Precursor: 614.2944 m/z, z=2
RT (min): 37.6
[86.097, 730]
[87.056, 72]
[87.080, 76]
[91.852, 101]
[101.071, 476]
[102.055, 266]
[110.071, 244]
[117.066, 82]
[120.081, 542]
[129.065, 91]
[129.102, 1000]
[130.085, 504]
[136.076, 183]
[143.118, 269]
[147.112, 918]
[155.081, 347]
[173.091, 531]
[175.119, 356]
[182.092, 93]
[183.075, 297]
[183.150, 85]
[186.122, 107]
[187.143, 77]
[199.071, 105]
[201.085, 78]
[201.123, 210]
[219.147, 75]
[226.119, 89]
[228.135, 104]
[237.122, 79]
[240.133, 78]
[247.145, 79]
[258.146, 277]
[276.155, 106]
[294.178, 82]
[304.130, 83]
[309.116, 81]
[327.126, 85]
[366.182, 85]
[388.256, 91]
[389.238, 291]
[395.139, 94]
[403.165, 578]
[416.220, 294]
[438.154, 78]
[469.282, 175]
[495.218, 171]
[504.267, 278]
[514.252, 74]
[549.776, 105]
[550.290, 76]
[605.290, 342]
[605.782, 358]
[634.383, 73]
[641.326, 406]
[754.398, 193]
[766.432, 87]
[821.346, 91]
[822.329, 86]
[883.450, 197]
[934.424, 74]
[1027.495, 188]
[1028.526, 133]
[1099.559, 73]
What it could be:
1) EAGSELHDLEK 99%
Mods: none | Theoretical neutral mass: 1226.5779 Da | Error: -3.0 ppm | Bonds covered: 9 of 10 | Protein match: Factor arrest protein 8 (FAR8, Q05040) | Position in protein: 117-127
Assigned peaks:
147.112	y1 +K
276.155	y2 +E
389.238	y3 +L
504.267	y4 +D
641.326	y5 +H
754.398	y6 +L
883.450	y7 +E
1027.495	y9 +GS
514.252	y9 2+
549.776	y10 2+ +A
201.085	b2 +EA
129.102	y1-H2O
130.085	y1-NH3
258.146	y2-H2O
183.075	b2-H2O
327.126	b4-H2O
821.346	b8-H2O
934.424	b9-H2O
102.055	a1
173.091	a2
605.290	prec-H2O 2+
605.782	prec-NH3 2+
101.071	int. AG-CO
129.065	int. AG
495.218	int. ELHD
86.097	immonium L/I
110.071	immonium H

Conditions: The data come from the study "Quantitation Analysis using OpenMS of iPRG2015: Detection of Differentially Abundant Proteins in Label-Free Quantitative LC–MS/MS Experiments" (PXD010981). The specimen is from Saccharomyces cerevisiae. Recorded for this sample: strain: S288c (ATCC 204508); material: tryptic digest of whole cells with spiked-in protein digests; spike-in mixture: sample 1. Enzyme: trypsin. Acquired on Q Exactive with HCD.